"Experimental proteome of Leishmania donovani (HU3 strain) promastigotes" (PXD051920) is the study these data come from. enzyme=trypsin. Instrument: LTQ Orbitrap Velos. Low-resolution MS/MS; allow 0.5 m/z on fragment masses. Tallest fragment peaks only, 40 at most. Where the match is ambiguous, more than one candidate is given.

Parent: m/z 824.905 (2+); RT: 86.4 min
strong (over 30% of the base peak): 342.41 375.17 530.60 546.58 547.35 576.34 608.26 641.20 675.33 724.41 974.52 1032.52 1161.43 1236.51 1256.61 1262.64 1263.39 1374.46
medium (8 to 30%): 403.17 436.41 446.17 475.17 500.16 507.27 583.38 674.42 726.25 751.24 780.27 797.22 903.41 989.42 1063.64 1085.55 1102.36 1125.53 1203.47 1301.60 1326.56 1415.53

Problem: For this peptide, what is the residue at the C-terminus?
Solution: Arginine (R)

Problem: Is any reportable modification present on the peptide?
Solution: No modification to report.

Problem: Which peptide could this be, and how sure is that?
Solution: ITATTEEDLQTAAER
How sure: 90%

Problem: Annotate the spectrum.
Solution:
y3+ 375.17
y4+ 446.17
y5+ 547.35
y6+ 675.33
y8+ 903.41
y9+ 1032.52
y10+ 1161.43
y11+ 1262.64
b9+ 974.52
b10+ 1102.36
b11+ 1203.47
b10-NH3+ 1085.55
b12-H2O+ 1256.61

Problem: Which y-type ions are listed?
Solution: y3, y4, y5, y6, y8, y9, y10 and y11.